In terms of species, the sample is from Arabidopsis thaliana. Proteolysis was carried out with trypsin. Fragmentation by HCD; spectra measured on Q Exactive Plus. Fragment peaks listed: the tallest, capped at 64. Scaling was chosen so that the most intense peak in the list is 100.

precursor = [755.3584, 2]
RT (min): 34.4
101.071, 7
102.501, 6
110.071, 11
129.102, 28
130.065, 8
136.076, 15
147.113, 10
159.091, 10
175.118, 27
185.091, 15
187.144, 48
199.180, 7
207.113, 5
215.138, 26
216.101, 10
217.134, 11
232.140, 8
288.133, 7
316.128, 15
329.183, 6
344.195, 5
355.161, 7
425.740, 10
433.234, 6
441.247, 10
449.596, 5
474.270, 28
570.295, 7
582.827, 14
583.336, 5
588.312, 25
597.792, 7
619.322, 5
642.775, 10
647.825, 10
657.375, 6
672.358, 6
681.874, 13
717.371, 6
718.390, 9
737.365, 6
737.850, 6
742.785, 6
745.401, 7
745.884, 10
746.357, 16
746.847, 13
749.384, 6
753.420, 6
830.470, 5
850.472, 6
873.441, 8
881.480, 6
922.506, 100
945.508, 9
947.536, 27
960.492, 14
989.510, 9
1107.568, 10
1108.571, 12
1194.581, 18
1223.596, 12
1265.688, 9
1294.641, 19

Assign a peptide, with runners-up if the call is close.
- WESFSQDNVK(+114.04)R, near certain, 99%

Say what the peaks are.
[(175.118, "y1"), (745.401, "y5"), (873.441, "y6"), (960.492, "y7"), (1107.568, "y8"), (1194.581, "y9"), (597.792, "y9++"), (316.128, "b2"), (288.133, "a2"), (746.357, "precursor-H2O++"), (746.847, "precursor-NH3++"), (101.071, "Imm-Q"), (159.091, "Imm-W"), (1108.571, "y8 iso1")]